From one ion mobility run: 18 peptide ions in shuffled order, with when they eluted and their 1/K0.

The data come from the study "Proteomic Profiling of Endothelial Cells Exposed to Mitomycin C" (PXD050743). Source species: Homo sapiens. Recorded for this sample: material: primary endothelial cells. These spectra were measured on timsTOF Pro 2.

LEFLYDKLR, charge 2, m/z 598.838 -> 1/K0 0.970, RT 35.2 min
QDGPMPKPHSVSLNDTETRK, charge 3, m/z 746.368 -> 1/K0 0.970, RT 13.9 min
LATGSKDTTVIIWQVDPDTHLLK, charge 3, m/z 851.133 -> 1/K0 1.102, RT 48.4 min
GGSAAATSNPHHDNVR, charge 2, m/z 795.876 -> 1/K0 1.084, RT 5.5 min
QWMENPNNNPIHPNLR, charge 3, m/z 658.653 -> 1/K0 0.938, RT 27.9 min
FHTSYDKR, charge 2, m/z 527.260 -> 1/K0 0.877, RT 6.4 min
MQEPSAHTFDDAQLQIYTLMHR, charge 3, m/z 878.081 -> 1/K0 1.102, RT 49.7 min
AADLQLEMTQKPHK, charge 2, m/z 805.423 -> 1/K0 1.109, RT 16.6 min
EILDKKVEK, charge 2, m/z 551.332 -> 1/K0 0.900, RT 8.1 min
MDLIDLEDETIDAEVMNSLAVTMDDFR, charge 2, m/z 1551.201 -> 1/K0 1.489, RT 64.2 min
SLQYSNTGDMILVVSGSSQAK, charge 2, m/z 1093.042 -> 1/K0 1.248, RT 43.3 min
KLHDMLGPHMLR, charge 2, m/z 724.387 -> 1/K0 1.051, RT 19.8 min
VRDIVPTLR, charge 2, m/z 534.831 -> 1/K0 0.884, RT 22.7 min
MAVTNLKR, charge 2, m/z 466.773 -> 1/K0 0.843, RT 10.6 min
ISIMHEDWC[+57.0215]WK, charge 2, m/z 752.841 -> 1/K0 1.030, RT 39.2 min
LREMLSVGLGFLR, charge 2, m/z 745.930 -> 1/K0 1.066, RT 53.0 min
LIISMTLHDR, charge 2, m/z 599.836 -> 1/K0 0.958, RT 31.7 min
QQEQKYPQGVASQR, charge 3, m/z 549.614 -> 1/K0 0.804, RT 8.4 min